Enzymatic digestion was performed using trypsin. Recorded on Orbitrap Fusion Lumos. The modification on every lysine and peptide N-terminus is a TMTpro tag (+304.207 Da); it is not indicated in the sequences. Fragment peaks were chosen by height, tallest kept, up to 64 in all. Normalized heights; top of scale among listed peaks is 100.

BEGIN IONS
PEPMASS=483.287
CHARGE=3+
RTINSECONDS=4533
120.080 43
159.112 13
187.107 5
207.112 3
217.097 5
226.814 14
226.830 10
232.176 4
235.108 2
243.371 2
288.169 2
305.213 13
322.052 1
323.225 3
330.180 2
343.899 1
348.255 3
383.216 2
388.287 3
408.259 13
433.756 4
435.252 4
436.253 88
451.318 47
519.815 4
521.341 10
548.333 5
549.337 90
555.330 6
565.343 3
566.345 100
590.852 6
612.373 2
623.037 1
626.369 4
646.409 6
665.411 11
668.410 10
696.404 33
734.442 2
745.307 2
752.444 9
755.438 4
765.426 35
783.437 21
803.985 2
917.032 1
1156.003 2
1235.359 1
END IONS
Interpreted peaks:
451.318,y1 +K
566.345,y2 +D
665.411,y3 +V
752.444,y4 +S
436.253,b1 +M
549.337,b2 +I
696.404,b3 +F
783.437,b4 +S
548.333,y2-H2O
765.426,b4-H2O
408.259,a1
521.341,a2
668.410,a3
755.438,a4
159.112,int(SV-CO)
187.107,int(SV)
207.112,int(FS-CO)
217.097,int(FS-H2O)
235.108,int(FS)
120.080,imm. F
305.213,cleaved tag
Hits:
- MIFSVDK (confidence 99%)
Molecular formula: C54[13C]14H112N10[15N]4O17S
Matched intensity: 85%
Backbone bonds with an ion: 6 of 6
Neutral mass: 1446.839 Da
Order not fixed by the main ion series: none